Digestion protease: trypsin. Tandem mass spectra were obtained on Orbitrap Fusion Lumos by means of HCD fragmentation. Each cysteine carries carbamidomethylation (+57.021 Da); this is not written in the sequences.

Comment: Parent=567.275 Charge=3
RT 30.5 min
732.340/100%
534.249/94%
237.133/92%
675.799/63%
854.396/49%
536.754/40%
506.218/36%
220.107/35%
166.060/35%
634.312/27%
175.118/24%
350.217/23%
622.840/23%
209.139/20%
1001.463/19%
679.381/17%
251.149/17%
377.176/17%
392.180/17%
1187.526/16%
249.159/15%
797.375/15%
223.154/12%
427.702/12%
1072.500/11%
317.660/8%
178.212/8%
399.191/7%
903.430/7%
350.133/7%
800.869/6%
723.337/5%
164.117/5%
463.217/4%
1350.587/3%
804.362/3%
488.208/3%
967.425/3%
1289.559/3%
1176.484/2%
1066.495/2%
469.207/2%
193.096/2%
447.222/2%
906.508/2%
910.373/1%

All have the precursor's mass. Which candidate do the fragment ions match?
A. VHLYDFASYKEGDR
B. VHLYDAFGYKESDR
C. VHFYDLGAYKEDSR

Answer B: VHLYDAFGYKESDR. Matched b and y ions stand at 13 for A, 21 for B and 13 for C.

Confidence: 99%
Fragment annotation: 732.340 -> y12++, 534.249 -> y13+++, 237.133 -> b2, 675.799 -> y11++, 854.396 -> y7, 536.754 -> y9++, 506.218 -> y4, 634.312 -> y5, 175.118 -> y1, 350.217 -> b3, 209.139 -> a2, 1001.463 -> y8, 251.149 -> internal-HL, 377.176 -> y3, 392.180 -> internal-LYD, 1187.526 -> y10, 797.375 -> y6, 223.154 -> internal-HL-CO, 427.702 -> y7++, 1072.500 -> y9, 317.660 -> y5++, 399.191 -> y6++, 903.430 -> b8, 350.133 -> internal-YDA, 800.869 -> y13++, 723.337 -> y12-H2O++, 463.217 -> internal-LYDA, 1350.587 -> y11, 488.208 -> y4-H2O, 1066.495 -> b9